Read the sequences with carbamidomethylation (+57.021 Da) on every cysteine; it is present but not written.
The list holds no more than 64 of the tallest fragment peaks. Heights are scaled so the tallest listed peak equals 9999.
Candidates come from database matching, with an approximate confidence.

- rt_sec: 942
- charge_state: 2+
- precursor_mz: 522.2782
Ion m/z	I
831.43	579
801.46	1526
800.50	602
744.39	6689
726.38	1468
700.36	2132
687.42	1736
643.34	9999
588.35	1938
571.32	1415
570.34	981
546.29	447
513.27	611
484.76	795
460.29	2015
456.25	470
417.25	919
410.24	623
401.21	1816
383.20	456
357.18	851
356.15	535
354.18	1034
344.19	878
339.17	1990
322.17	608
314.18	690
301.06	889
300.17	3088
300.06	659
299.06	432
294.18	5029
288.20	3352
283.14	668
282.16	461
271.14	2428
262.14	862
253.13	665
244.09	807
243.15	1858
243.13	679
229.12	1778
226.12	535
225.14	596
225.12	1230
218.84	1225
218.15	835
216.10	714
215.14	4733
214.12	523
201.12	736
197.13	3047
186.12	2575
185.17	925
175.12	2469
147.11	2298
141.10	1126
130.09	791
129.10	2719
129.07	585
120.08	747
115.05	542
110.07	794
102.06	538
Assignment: GK(+114.04)TPEEIR 99%
Modified residues: a diglycine remnant of ubiquitin on K2; Elemental formula: C43H74N14O16; Monoisotopic mass: 1042.5407 Da; Cleavages seen: 6 of 7; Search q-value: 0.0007; From protein: S-phase kinase-associated protein 1 (SKP1, P63208); Position in protein: 129-136; Organism: Homo sapiens; Precursor neutral mass: 1042.542 Da
Peaks accounted for:
102.06,imm E
175.12,y1
282.16,b2-H2O
283.14,b2-NH3
288.20,y2
300.17,b2
322.17,y5(2+)
356.15,internal-PEE
383.20,b3-H2O
401.21,b3
417.25,y3
484.76,y7-H2O(2+)
513.27,prec-H2O(2+)
546.29,y4
643.34,y5
726.38,y6-H2O
744.39,y6

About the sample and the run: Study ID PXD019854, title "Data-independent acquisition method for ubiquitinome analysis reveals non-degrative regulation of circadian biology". Material from Homo sapiens was analysed. Protease for the digest: trypsin. Peptides were fragmented with HCD and the spectra were recorded on Q Exactive.